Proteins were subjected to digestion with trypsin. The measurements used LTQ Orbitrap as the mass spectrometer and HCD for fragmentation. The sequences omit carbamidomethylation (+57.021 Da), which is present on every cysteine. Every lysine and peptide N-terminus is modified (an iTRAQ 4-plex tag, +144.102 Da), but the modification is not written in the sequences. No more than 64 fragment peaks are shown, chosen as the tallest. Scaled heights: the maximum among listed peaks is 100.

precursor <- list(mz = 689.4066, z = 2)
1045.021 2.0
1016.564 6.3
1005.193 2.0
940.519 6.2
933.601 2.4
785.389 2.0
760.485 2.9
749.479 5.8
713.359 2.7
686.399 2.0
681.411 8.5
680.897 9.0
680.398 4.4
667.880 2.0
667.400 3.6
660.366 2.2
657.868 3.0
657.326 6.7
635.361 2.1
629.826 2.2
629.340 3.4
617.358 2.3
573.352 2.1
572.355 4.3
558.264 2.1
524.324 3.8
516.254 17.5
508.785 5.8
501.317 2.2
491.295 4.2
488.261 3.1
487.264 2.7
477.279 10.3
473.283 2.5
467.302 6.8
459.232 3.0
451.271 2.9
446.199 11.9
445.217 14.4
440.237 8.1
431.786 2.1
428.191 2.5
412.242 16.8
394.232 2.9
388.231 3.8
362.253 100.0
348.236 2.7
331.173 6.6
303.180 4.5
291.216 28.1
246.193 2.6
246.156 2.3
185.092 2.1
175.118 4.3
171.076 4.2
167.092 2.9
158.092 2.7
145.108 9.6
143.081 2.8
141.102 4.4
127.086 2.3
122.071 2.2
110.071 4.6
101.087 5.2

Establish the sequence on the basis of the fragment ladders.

The 2+ precursor ion, m/z 689.4066, has neutral mass 1376.799 Da.

y series, C-terminal residue first, counted from water plus a proton (19.018):
y1 291.216: +272.198 = K(+144.10)
y2 362.253: +71.037 = A
y3 477.279: +115.026 = D
y4 749.479: +272.200 = K(+144.10)
y6 933.601: +184.122 = a gap (could be A + L/I, in either order)
Taking the last y ion from MH+ leaves 444.20 = a gap (could be H + Y, or N + W, after taking off the terminal +144.10, in either order)

With a proton (1.007) as the starting point, the b ladder from the N-terminus reads:
b(n) 331.173: +330.166 = a gap (could be W, or A + D, or E + G, after taking off the terminal +144.10, in either order)
b(n) 445.217: +114.044 = N
b(n) 516.254: +71.037 = A
b(n) 629.340: +113.086 = L/I
b(n) 1016.564: +387.224 = a gap (could be D + K(+144.10), in either order)
From the last b ion to the whole peptide (MH+, less water): 343.23 = a gap (could be A + K(+144.10), in either order)

Reading, N- to C-terminus: [gap 330.166]NALKDAK (unresolved stretches are given as masses). Mass does not tell L from I, so L stands for either.

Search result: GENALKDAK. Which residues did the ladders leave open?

330.166 Da is [+144.1021]-GE, whose residues add up to 330.166.
Its calculated mass is 1376.799 Da, and the precursor gives 1376.799.

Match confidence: 99%
Assignments: {"145.108": "tag ion", "291.216": "y1", "303.180": "a2", "331.173": "b2", "362.253": "y2", "388.231": "int(KD)", "428.191": "b3-NH3", "431.786": "y5 2+", "445.217": "b3", "451.271": "b6 2+", "467.302": "y6 2+", "477.279": "y3", "488.261": "a4", "501.317": "int(LKD)", "508.785": "b7 2+", "516.254": "b4", "524.324": "y7 2+", "572.355": "int(ALKD)", "629.340": "b5", "680.398": "parent-H2O 2+", "680.897": "parent-NH3 2+", "749.479": "y4", "933.601": "y6", "1016.564": "b7"}